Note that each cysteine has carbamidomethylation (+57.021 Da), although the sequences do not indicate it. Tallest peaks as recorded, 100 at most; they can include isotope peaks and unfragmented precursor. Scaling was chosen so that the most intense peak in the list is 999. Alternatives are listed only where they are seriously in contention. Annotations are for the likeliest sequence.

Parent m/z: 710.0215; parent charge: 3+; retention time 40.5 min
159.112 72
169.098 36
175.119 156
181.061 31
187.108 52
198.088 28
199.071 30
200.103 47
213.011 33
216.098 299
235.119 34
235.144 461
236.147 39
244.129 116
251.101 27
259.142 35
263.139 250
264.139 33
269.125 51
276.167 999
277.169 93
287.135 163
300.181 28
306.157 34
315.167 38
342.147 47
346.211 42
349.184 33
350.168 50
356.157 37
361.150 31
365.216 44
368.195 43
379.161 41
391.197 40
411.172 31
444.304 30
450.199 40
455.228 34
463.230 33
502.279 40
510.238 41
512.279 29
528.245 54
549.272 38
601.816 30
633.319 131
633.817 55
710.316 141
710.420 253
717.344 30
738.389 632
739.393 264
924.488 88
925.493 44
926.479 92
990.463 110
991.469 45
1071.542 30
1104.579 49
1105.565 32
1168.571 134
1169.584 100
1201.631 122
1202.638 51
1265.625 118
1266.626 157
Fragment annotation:
ion	m/z
y1	175.12
y2	276.17
y3	391.20
y6	738.39
y8	924.49
y9	1071.54
y10	1168.57
y11	1265.63
y11++	633.32
b2	263.14
b3	350.17
b5	549.27
y2-NH3	259.14
y4-NH3++	244.13
y10-CH4SO	1104.58
y11-CH4SO	1201.63
b7-H2O	717.34
a2	235.14
int SV-CO	159.11
int AP	169.10
int SV	187.11
int SQ-H2O	198.09
int QA	200.10
int SQ	216.10
int PH	235.12
int YS	251.10
int SQA-H2O	269.13
int SQA	287.14
int ASVG	315.17
int PPM[+15.9949]	342.15
int YSQ-H2O	361.15
int YSQ	379.16
int YSQA	450.20
int PHLD	463.23
int PPM[+15.9949]SV	528.25
a2 isotope	236.15
y2 isotope	277.17
y11++ isotope	633.82
y6 isotope	739.39
y8 isotope	925.49
y10 isotope	1169.58
y11-CH4SO isotope	1202.64
y11 isotope	1266.63
Potential peptides:
- VYSQASVGAPPM[+15.9949]SVPHLDTR [firm]
Modifications: oxidation on M12
Monoisotopic mass: 2127.0419 Da
Error: +0.4 ppm
Share of listed intensity explained: 81%
Cleavages seen: 11 of 19
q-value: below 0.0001
Neutral mass: 2127.043 Da

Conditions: The sample comes from Microbacterium sp. Recorded for this sample: strain: HG3. Digestion: trypsin. Data acquired on Q Exactive HF.